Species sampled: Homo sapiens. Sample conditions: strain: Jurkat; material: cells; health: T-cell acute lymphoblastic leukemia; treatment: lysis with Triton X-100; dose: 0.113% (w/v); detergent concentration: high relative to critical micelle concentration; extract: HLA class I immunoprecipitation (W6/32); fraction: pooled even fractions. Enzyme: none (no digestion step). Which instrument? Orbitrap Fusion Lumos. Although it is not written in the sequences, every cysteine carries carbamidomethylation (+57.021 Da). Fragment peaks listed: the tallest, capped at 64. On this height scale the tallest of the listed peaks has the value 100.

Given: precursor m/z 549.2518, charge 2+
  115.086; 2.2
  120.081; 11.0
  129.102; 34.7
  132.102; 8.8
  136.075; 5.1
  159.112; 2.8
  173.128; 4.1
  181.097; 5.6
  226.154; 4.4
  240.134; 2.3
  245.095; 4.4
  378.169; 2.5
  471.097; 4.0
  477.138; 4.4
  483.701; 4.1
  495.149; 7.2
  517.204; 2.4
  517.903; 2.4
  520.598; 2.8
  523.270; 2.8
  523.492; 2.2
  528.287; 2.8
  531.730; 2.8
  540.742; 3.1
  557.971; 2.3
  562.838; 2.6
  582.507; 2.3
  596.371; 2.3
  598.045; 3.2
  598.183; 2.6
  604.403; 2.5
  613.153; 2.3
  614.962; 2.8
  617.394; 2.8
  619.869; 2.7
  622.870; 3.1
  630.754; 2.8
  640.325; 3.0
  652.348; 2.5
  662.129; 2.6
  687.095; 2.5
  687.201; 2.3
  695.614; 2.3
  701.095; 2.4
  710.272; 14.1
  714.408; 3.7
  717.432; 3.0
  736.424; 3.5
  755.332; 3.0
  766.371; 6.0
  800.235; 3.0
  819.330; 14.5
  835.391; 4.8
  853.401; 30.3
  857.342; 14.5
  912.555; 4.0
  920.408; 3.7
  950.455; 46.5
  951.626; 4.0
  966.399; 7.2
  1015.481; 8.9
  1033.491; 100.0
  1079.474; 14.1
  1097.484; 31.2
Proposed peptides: {"M(+15.99)PSSREDFL": 0.98}
PTMs: oxidation on M1; Molecular formula: C46H72N12O17S; Theoretical neutral mass: 1096.4859 Da; Precursor mass error: +2.9 ppm; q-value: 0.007
Identified fragments:
950.455  y8
1097.484  precursor
853.401  y7
819.330  b7
120.081  F immonium
132.102  y1
966.399  b8
766.371  y6
181.097  b2-64
835.391  y7-18
245.095  b2
483.701  b8(2+)
755.332  b7-64